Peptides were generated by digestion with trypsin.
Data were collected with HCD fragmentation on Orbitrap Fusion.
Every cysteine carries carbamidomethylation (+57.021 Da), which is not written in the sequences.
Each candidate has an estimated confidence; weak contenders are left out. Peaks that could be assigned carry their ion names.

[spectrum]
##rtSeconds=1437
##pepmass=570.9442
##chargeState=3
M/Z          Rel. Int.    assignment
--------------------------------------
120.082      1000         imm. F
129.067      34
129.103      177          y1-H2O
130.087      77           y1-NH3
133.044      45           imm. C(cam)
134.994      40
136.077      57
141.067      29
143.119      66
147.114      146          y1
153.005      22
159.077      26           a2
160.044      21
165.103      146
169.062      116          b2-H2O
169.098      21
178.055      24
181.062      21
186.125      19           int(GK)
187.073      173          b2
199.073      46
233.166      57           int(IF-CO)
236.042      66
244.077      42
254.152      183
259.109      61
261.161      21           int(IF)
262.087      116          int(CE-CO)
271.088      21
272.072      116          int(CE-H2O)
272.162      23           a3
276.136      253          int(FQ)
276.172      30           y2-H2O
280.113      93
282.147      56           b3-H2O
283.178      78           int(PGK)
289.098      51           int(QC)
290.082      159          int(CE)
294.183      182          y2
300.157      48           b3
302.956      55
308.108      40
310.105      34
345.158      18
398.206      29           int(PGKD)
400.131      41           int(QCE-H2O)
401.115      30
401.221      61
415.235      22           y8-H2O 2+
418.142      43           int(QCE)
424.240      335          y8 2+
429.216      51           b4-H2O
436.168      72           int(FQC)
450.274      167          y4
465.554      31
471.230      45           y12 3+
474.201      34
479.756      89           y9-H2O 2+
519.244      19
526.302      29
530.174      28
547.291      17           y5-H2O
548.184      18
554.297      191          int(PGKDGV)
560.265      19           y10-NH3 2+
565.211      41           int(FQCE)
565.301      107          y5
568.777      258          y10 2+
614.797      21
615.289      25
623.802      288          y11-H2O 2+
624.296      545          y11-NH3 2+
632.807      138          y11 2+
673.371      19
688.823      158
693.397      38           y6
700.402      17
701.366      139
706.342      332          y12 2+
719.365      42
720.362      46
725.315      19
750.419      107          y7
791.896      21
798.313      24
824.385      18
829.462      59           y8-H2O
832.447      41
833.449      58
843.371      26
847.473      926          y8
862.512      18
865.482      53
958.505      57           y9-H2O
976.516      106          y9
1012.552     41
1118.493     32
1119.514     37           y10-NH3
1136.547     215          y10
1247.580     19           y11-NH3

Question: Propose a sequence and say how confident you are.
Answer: EGIFQCEPGKDGVFK
Probability: 99%